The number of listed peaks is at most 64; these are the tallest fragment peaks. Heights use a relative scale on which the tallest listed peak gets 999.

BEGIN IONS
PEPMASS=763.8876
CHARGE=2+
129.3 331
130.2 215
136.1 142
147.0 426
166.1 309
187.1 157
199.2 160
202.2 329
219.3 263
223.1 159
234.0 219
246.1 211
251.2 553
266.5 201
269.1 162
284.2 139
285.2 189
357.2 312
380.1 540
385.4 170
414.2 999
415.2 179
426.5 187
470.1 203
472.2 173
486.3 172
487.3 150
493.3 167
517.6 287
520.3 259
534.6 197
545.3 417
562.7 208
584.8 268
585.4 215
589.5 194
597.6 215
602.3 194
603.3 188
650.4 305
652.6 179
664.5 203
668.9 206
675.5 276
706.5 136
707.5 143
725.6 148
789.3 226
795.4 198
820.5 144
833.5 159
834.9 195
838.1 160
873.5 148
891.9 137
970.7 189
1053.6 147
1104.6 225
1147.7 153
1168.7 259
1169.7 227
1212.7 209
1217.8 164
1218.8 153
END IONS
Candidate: IHELHFM[Oxidation]DELVK - 98%
Theoretical neutral mass: 1525.7599 Da; Mass error: +0.5 ppm; Intensity explained: 23%; Cleavages seen: 7 of 11; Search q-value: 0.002; Protein: WD repeat-containing protein 62 (WDR62, O43379); Location: 518-529; Precursor neutral mass: 1525.761 Da; Residues the ladder does not order: H5-E9
Fragment matches:
129.3 y1-H2O
147.0 y1
223.1 a2
246.1 y2
251.2 b2
380.1 b3
493.3 b4
602.3 a5
707.5 y11^2
1147.7 y9
1168.7 b9
1169.7 b9+i

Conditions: Sample from Homo sapiens. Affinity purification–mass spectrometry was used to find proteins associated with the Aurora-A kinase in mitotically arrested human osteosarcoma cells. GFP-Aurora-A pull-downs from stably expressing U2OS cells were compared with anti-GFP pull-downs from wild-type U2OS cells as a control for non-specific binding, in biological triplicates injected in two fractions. Sample details: strain: U2OS; material: whole cell extract; treatment: paclitaxel (mitotic arrest); dose: 1 µg/ml; time: 18 h; extract: anti-GFP affinity purification, on-bead digest. Proteins were subjected to digestion with trypsin. The spectra were recorded on Orbitrap Fusion. Expect fragment mass errors of up to 0.5 m/z.